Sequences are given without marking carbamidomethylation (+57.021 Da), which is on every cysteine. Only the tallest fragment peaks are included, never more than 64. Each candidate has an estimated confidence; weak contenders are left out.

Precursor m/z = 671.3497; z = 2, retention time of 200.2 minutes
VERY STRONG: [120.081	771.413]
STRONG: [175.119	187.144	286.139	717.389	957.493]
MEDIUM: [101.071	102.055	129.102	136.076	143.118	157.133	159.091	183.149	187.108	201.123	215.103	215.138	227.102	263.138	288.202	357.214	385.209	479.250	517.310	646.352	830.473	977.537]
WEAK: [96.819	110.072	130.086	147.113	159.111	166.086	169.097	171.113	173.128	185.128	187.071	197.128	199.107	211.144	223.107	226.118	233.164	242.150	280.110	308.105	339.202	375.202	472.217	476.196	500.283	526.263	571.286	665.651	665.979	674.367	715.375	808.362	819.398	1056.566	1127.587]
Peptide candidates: {"VDAVWPWLAER": "very high, 99%"}
Modifications: none | Molecular formula: C64H92N16O16 | Theoretical neutral mass: 1340.6877 Da | Precursor mass error: -2.1 ppm | Intensity explained: 39% | Backbone bonds with an ion: 7 of 10 | Neutral mass: 1340.685 Da | Order not shown by the fragments: V1-D2, W7-L8, A9-E10
Fragment matches: 175.119 y1; 375.202 y3; 674.367 y5; 771.413 y6; 957.493 y7; 479.250 y7(2+); 1056.566 y8; 1127.587 y9; 215.103 b2; 286.139 b3; 385.209 b4; 571.286 b5; 187.108 a2; 357.214 a4; 472.217 int DAVW; 102.055 E immonium; 159.091 W immonium

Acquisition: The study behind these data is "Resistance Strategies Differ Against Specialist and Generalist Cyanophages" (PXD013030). Recorded for this sample: organism: Synechococcus; treatment: cyanophage infection. Proteolytic enzyme: trypsin. Fragmentation: HCD; instrument: Q Exactive.